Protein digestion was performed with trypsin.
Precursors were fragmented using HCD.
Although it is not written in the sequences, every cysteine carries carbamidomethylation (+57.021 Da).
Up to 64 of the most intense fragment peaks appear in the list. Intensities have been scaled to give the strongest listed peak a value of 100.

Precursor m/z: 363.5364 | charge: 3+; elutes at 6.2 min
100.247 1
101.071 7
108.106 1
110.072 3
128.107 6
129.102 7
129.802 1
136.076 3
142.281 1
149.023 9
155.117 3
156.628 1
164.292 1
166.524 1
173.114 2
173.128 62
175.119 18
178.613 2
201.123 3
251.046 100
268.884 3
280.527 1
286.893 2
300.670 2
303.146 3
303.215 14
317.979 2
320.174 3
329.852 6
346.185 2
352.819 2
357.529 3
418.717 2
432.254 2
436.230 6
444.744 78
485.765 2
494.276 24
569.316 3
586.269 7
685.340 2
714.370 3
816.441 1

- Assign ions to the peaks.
  175.119 is y(1) +R, 303.215 is y(2) +K, 432.254 is y(3) +E, 569.316 is y(4) +H, 444.744 is y(6)++ +YR, 494.276 is y(7)++ +V, 329.852 is y(7)+++, 201.123 is b(2) +TV, 436.230 is y(6)-NH3++, 485.765 is y(7)-NH3++, 320.174 is b(5)-H2O++, 173.128 is a(2), 357.529 is precursor-H2O+++, 586.269 is internal YRHE, 110.072 is immonium H, 136.076 is immonium Y

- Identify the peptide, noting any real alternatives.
  TVYRHEKR
Confidence in the match: 99%